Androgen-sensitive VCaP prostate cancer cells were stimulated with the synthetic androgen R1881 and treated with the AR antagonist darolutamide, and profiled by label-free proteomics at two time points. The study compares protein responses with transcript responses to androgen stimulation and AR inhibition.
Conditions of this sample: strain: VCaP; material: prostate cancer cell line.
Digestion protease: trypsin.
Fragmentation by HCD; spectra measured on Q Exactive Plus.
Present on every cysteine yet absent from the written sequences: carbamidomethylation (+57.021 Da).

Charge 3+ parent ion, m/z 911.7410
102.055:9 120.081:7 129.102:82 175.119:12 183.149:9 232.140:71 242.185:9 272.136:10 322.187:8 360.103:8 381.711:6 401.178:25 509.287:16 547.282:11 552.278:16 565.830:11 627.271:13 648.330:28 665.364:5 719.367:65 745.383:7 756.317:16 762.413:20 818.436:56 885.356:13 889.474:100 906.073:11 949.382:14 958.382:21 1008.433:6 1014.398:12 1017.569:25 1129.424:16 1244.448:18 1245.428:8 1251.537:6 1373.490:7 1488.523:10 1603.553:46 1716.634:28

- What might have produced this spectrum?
  RDEPEEEEDDEDDLKAVATSLDGR (almost certain, 99%)

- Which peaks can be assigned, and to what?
  * 175.119 = y1
* 232.140 = y2
* 547.282 = y5
* 648.330 = y6
* 719.367 = y7
* 818.436 = y8
* 889.474 = y9
* 1017.569 = y10
* 509.287 = y10^2
* 565.830 = y11^2
* 745.383 = y14^2
* 272.136 = b2
* 401.178 = b3
* 627.271 = b5
* 756.317 = b6
* 885.356 = b7
* 1014.398 = b8
* 1129.424 = b9
* 1244.448 = b10
* 1373.490 = b11
* 1488.523 = b12
* 1603.553 = b13
* 1716.634 = b14
* 958.382 = b16^2
* 1251.537 = b22^2
* 949.382 = b16-18^2
* 242.185 = int. LK
* 360.103 = int. EDD
* 102.055 = E immonium

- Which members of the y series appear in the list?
  y1, y2, y5, y6, y7, y8, y9, y10, y11 and y14.

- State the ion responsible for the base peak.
  It is y9 at m/z 889.474: the last 9 residues (AVATSLDGR), charge 1+.

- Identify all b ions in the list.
  b2, b3, b5, b6, b7, b8, b9, b10, b11, b12, b13, b14, b16 and b22.